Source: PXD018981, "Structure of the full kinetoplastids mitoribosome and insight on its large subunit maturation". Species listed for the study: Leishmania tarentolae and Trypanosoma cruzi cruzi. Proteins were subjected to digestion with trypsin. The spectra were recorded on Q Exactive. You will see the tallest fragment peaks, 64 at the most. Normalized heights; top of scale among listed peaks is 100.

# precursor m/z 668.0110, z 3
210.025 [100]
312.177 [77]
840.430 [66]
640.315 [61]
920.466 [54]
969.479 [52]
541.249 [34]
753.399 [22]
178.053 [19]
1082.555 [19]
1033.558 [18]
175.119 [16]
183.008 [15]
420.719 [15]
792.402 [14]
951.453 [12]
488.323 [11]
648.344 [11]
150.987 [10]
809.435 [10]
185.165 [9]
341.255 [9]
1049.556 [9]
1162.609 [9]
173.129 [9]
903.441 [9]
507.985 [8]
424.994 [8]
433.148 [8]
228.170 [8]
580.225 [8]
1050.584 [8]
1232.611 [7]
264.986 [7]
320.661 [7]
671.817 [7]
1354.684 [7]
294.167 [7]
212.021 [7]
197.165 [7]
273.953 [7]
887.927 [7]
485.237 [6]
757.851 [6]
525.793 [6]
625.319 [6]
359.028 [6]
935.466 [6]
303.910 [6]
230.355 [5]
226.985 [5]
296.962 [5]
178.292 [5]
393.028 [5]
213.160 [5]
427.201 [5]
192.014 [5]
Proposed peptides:
- KVLFC[+57.0215]SGQIESIVNDHR: 99%
Modified residues: carbamidomethylation on C5
Calculated mass: 2001.0102 Da
Precursor error: +0.5 ppm
Backbone bonds with an ion: 14 of 16
Neutral mass: 2001.011 Da
Labelled peaks: 175.119 is y1; 185.165 is internal-VL-CO; 213.160 is internal-VL; 228.170 is b2; 294.167 is y2-H2O; 312.177 is y2; 320.661 is y5 2+; 341.255 is b3; 420.719 is y7 2+; 427.201 is y3; 433.148 is internal-C[+57.0215]SGQ; 485.237 is y8 2+; 488.323 is b4; 541.249 is y4; 625.319 is b11 2+; 640.315 is y5; 648.344 is b5; 753.399 is y6; 757.851 is y13 2+; 792.402 is b7; 840.430 is y7; 887.927 is y15 2+; 903.441 is b8-NH3; 920.466 is b8; 951.453 is y8-H2O; 969.479 is y8; 1033.558 is b9; 1082.555 is y9; 1232.611 is b11-NH3; 1354.684 is y12